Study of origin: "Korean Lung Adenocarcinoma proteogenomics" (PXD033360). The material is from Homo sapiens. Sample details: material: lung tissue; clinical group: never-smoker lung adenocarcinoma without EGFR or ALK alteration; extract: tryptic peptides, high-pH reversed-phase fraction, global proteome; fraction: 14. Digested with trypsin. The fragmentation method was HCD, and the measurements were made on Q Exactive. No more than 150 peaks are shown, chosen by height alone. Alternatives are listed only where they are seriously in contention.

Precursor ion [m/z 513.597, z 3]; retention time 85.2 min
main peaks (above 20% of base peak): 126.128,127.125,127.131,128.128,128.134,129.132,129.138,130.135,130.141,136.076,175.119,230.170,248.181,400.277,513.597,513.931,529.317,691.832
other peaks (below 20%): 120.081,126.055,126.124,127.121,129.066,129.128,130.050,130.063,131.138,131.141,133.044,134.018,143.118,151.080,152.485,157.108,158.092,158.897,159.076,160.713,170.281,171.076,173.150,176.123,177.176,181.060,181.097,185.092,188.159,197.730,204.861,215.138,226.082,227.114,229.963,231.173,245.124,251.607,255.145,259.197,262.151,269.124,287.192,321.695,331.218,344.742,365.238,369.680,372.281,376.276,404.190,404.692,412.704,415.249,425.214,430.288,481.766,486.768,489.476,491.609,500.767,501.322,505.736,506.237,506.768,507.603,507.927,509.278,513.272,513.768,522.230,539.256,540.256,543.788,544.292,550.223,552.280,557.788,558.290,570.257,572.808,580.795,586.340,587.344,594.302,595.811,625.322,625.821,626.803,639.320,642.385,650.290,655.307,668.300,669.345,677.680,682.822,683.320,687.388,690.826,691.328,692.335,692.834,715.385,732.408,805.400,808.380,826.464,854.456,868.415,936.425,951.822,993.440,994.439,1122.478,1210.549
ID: (tmt)-GLEGERENYSR
ID confidence: firm
Mods: a TMT 6/10/11-plex tag on the N-terminus
Formula: C61[13C]4H104N19[15N]O23
Calculated monoisotopic mass: 1537.7688 Da
Explained intensity: 73%
Cleavages seen: 10 of 10
From protein: Probable JmjC domain-containing histone demethylation protein 2C (JMJD1C, Q15652)
Position in protein: 1041-1051
Measured neutral mass: 1537.769 Da
Order not fixed by the main ion series: none
Peaks accounted for: 175.12 = y(1) | 262.15 = y(2) | 425.21 = y(3) | 539.26 = y(4) | 668.30 = y(5) | 412.70 = y(6)²⁺ | 505.74 = y(8)²⁺ | 570.26 = y(9)²⁺ | 626.80 = y(10)²⁺ | 287.19 = b(1) | 400.28 = b(2) | 529.32 = b(3) | 586.34 = b(4) | 715.39 = b(5) | 500.77 = b(7)²⁺ | 557.79 = b(8)²⁺ | 639.32 = b(9)²⁺ | 157.11 = y(1)-H2O | 158.09 = y(1)-NH3 | 245.12 = y(2)-NH3 | 522.23 = y(4)-NH3 | 650.29 = y(5)-H2O | 404.19 = y(6)-NH3²⁺ | 936.43 = y(7)-NH3 | 993.44 = y(8)-NH3 | 1122.48 = y(9)-NH3 | 854.46 = b(6)-NH3 | 259.20 = a(1) | 372.28 = a(2) | 501.32 = a(3) | 687.39 = a(5) | 507.93 = parent-NH3³⁺ | 513.60 = parent³⁺ | 136.08 = imm(Y) | 230.17 = whole tag | 126.12 = tag reporter | 126.13 = tag reporter | 127.12 = tag reporter | 127.13 = tag reporter | 127.13 = tag reporter | 128.13 = tag reporter | 128.13 = tag reporter | 129.13 = tag reporter | 129.13 = tag reporter | 129.14 = tag reporter | 130.14 = tag reporter | 130.14 = tag reporter | 131.14 = tag reporter | 131.14 = tag reporter | 176.12 = y(1) isotope | 231.17 = whole tag isotope | 404.69 = y(6)-NH3²⁺ isotope | 506.24 = y(8)²⁺ isotope | 513.93 = parent³⁺ isotope | 540.26 = y(4) isotope | 558.29 = b(8)²⁺ isotope | 587.34 = b(4) isotope | 994.44 = y(8)-NH3 isotope